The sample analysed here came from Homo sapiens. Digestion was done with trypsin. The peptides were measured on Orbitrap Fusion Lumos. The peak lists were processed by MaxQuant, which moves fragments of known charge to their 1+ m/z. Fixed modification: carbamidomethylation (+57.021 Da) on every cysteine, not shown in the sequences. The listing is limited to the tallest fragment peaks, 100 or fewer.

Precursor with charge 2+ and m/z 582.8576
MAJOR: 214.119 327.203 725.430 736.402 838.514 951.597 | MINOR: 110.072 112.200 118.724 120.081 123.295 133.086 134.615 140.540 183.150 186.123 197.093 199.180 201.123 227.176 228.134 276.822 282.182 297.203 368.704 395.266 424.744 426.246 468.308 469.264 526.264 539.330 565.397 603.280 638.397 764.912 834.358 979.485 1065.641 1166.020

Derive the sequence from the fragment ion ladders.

With a charge of 2+, the precursor at m/z 582.8576 amounts to 1163.701 Da as a neutral molecule.

y ladder from the C-terminus, baseline water + proton = 19.018:
y? 297.203: +278.185 = a gap, left open
y? 426.246: +129.043 = E
y? 539.330: +113.084 = L/I
y? 638.397: +99.067 = V
y? 725.430: +87.033 = S
y? 838.514: +113.084 = L/I
y? 951.597: +113.083 = L/I
y? 1065.641: +114.044 = N
Going from the last y ion to the whole peptide (MH+): 99.07 = V

b series from the N-terminal end, starting value H+ (1.007):
b2 214.119: +213.112 = a gap that may be G + R, or N + V (this step gives no order)
b3 327.203: +113.084 = L/I

So far the sequence reads VNLLSVLE(278.185 Da), with masses in place of the unread parts. L = Leu or Ile.

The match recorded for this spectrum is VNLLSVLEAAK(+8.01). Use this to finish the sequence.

AAK(+8.01) weighs 278.183, for the gap of 278.185.
The peptide's calculated mass is 1163.701 Da.

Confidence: 0.99
Fragment assignments: 297.203 = y_3; 426.246 = y_4; 539.330 = y_5; 638.397 = y_6; 725.430 = y_7; 838.514 = y_8; 951.597 = y_9; 1065.641 = y_10; 214.119 = b_2; 327.203 = b_3; 197.093 = b_2-NH3; 186.123 = a_2; 199.180 = LL-CO internal; 201.123 = LS internal; 227.176 = LL internal; 228.134 = NL internal